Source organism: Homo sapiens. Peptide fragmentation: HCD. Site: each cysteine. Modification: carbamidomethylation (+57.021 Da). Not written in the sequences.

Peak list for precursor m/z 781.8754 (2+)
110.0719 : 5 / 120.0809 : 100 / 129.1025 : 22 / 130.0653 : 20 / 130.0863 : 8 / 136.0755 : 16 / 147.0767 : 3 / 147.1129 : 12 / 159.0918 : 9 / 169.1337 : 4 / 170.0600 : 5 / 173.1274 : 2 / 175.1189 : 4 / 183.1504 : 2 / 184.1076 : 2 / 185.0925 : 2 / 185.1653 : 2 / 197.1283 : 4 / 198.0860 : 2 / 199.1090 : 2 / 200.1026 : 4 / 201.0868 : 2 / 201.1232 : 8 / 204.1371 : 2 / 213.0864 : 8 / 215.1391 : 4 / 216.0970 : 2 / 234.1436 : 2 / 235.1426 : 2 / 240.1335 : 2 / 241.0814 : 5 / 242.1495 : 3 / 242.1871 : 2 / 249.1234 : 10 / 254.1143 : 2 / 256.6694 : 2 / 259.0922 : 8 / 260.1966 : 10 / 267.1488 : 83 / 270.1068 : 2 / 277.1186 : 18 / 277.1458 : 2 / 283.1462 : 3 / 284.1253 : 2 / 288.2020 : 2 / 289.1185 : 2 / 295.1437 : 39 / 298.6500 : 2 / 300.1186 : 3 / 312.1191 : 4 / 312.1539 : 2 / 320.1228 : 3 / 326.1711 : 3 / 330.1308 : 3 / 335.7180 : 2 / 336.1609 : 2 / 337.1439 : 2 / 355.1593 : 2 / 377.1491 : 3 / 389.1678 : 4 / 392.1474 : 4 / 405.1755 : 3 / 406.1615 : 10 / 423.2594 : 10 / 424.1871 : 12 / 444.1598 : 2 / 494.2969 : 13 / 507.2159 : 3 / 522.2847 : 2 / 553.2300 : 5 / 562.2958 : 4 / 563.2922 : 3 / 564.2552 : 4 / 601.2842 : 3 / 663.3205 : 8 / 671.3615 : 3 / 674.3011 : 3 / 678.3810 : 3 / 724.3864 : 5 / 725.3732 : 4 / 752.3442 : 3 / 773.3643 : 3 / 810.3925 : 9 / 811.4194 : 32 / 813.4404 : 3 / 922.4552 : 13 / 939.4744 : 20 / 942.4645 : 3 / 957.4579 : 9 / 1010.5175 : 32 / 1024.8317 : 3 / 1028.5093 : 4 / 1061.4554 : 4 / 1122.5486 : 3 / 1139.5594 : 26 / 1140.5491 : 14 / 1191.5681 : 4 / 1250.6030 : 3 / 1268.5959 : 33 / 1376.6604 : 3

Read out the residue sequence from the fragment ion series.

For precursor m/z 781.8754 and charge 2+: neutral mass 1561.736 Da.

y ions in order from the C-terminus, measured from water plus a proton (19.018):
y1 147.1129: +128.0951 = K
y2 260.1966: +113.0837 = L/I
y3 423.2594: +163.0628 = Y
y4 494.2969: +71.0375 = A
y6 724.3864: +230.0895 = a mass that would fit E + T, or M + V
y7 811.4194: +87.0330 = S
y8 939.4744: +128.0550 = Q
y9 1010.5175: +71.0431 = A
y10 1139.5594: +129.0419 = E
y11 1268.5959: +129.0365 = E
From: last y ion; to: whole peptide (MH+); difference: 294.15 = possibly F + F

Here is the b series, read from the N-terminus and starting from a proton (1.007):
b2 295.1437: +294.1364 = possibly F + F
b3 424.1871: +129.0434 = E
b4 553.2300: +129.0429 = E

The steps fix [294.1364]EEAQS[230.0895]AYLK, where a mass stands for residues that they leave open. L stands for leucine or isoleucine, which have the same mass.

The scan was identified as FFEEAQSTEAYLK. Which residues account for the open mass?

- FF: calculated 294.137, observed 294.1364
- TE: calculated 230.090, observed 230.0895
The peptide's calculated mass is 1561.730 Da.

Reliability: 99%
Interpreted peaks: 120.08: imm. F, 129.10: y1-H2O, 130.09: y1-NH3, 136.08: imm. Y, 147.11: y1, 198.09: internal QS-H2O, 200.10: internal AQ, 201.09: internal EA, 216.10: internal QS, 241.08: internal EE-H2O, 242.19: y2-H2O, 249.12: internal FE-CO, 259.09: internal EE, 260.20: y2, 267.15: a2, 277.12: internal FE, 295.14: b2, 312.12: internal EEA-H2O, 330.13: internal EEA, 389.17: internal STEA, 406.16: internal FEE, 423.26: y3, 424.19: b3, 494.30: y4, 553.23: b4, 724.39: y6, 773.36: parent-NH3++, 811.42: y7, 922.46: y8-NH3, 939.47: y8, 1010.52: y9, 1139.56: y10, 1268.60: y11